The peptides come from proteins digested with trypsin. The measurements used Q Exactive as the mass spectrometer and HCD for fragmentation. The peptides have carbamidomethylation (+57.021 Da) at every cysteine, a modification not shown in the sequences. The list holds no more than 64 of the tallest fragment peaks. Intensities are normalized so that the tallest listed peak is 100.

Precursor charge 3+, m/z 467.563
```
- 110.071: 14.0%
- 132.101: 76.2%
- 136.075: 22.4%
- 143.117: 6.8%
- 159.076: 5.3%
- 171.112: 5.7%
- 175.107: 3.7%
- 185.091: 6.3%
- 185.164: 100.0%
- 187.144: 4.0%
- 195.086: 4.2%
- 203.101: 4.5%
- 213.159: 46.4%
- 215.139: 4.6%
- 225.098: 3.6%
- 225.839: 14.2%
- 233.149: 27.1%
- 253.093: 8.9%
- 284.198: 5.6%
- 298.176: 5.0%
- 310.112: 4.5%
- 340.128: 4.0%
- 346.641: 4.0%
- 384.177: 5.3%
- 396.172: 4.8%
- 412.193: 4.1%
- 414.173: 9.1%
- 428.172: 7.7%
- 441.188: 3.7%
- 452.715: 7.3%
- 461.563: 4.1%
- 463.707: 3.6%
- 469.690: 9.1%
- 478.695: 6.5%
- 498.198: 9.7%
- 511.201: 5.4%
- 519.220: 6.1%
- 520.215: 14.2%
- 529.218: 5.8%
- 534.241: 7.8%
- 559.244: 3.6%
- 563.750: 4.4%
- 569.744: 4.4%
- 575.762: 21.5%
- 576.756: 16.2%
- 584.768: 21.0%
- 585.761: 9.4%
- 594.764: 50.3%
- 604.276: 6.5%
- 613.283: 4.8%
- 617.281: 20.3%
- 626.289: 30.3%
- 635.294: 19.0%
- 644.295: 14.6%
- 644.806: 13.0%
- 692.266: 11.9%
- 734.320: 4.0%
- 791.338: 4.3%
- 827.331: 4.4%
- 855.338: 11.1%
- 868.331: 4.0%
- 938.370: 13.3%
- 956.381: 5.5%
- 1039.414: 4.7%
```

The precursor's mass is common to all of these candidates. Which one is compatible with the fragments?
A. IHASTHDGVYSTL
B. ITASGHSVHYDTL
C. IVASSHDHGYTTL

It's C: IVASSHDHGYTTL. The b and y ion matches total 6 for A, 6 for B and 11 for C.

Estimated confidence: very strong, 99%
Identified fragments: 110.07 -> immonium H, 132.10 -> y1+, 136.08 -> immonium Y, 143.12 -> int VA-CO, 159.08 -> int AS, 171.11 -> int VA, 175.11 -> int TT-CO, 185.09 -> int TT-H2O, 185.16 -> a2+, 195.09 -> int HG, 203.10 -> int TT, 213.16 -> b2+, 215.14 -> y2-H2O+, 225.10 -> int SH, 233.15 -> y2+, 253.09 -> int HD, 284.20 -> b3+, 310.11 -> int DHG, 452.72 -> b9++, 461.56 -> parent-H2O+++, 534.24 -> b10++, 559.24 -> y10++, 575.76 -> b11-H2O++, 584.77 -> b11++, 585.76 -> y11-H2O++, 594.76 -> y11++, 626.29 -> b12-H2O++, 635.29 -> b12++, 644.30 -> y12++